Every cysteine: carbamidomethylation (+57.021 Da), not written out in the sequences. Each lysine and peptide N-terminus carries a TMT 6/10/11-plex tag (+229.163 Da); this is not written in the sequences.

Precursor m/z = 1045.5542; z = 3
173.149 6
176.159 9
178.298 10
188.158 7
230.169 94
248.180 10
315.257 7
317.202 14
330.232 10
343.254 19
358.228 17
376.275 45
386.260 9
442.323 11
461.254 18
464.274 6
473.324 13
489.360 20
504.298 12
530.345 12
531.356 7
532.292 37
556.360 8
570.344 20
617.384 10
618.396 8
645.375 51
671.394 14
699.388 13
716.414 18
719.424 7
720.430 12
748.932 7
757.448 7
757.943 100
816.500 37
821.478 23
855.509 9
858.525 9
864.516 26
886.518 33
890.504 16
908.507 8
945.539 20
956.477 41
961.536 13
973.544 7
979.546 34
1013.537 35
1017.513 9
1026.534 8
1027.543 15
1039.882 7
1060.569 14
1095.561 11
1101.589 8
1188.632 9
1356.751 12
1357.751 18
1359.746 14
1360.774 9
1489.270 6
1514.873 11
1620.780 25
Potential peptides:
  SGSALLQSQSSTEDPKDEPTELK | very likely, 90%
Chemical formula: C125[13C]12H227N30[15N]3O49 | Theoretical neutral mass: 3133.6599 Da | Precursor error: -6.1 ppm | Bond coverage: 15 of 22 | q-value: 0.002 | Protein match: E3 ubiquitin-protein ligase BRE1A (Rnf20, Q5DTM8) | Location: 515-537 | Order not fixed by the main ion series: G2-S3, L6-Q7, S11-D14, P15-K16, P19-T20
Matched peaks:
376.275 y1
489.360 y2
618.396 y3
816.500 y5
945.539 y6
1060.569 y7
1514.873 y9
757.943 y9^2
317.202 b1
461.254 b3
532.292 b4
645.375 b5
886.518 b7
973.544 b8
1101.589 b9
1188.632 b10
1620.780 b14
1095.561 b17^2
464.274 y6-18^2
748.932 y9-18^2
504.298 a4
617.384 a5
858.525 a7
1039.882 prec-17^3
570.344 int(DPK)
699.388 int(EDPK)
230.169 cleaved tag

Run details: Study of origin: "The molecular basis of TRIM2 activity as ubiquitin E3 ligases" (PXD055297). Organisms in this study: Homo sapiens and Mus musculus. Sample conditions: method: TMT isobaric labelling, high pH reversed-phase fractionation, nanoLC-MS/MS DDA; fraction: fraction 10. Proteins were proteolysed with trypsin. Peptide fragmentation: HCD.